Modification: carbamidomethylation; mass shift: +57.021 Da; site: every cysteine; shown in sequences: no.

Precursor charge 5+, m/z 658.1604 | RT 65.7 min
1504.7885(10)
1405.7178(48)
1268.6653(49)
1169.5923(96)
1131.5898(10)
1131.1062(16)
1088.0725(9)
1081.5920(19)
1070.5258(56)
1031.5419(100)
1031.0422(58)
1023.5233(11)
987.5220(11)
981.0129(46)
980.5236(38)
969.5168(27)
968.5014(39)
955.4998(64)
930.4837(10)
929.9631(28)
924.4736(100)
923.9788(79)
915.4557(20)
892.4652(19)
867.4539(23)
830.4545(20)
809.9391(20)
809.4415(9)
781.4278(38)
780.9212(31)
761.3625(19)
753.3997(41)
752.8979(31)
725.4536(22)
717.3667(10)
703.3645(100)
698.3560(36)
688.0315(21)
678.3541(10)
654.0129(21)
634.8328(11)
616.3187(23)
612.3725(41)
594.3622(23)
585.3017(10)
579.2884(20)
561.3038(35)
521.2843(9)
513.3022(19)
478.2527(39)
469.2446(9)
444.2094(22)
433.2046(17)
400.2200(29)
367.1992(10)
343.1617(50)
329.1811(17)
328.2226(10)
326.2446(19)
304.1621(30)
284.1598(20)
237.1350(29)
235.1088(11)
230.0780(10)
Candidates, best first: {"IVLATNIAETSITINDIVHVVDSGLHKEER": "99%"}
Modifications: none; Theoretical neutral mass: 3285.7569 Da; Bond coverage: 19 of 29; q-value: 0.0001; From protein: ATP-dependent RNA helicase DHX30 (DHX30, Q7L2E3); Species: Homo sapiens; Stretches of unproven order: I1-L3, A4-T5, A8-T10, S11-I12, N15-D16, S23-L25, E29-R30
Annotated peaks:
int. ND 230.0780
int. VH 237.1350
y2 304.1621
b3 326.2446
int. ITI 328.2226
int. TNI 329.1811
int. IND 343.1617
int. LATN 400.2200
y3 433.2046
int. TIND 444.2094
y12^3+ 469.2446
y8^2+ 478.2527
y4 561.3038
y10^2+ 585.3017
b6-18 594.3622
b6 612.3725
y16^3+ 616.3187
y11^2+ 634.8328
y17^3+ 654.0129
y5 698.3560
y12^2+ 703.3645
b7 725.4536
y13^2+ 752.8979
y13^2+ iso1 753.3997
y14^2+ 809.4415
y24^3+ 892.4652
y16-17^2+ 915.4557
y16^2+ 923.9788
y16^2+ iso1 924.4736
y25^3+ 930.4837
y8 955.4998
y17^2+ 980.5236
y18^2+ 1031.0422
y18^2+ iso1 1031.5419
y9 1070.5258
y20^2+ 1131.1062
y10 1169.5923
y11 1268.6653
y12 1405.7178
y13 1504.7885

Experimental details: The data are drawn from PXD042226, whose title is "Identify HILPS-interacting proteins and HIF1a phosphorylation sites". The sample was obtained from Homo sapiens. Peptides were produced with trypsin as the protease. Tandem mass spectra were obtained on Q Exactive by means of HCD fragmentation.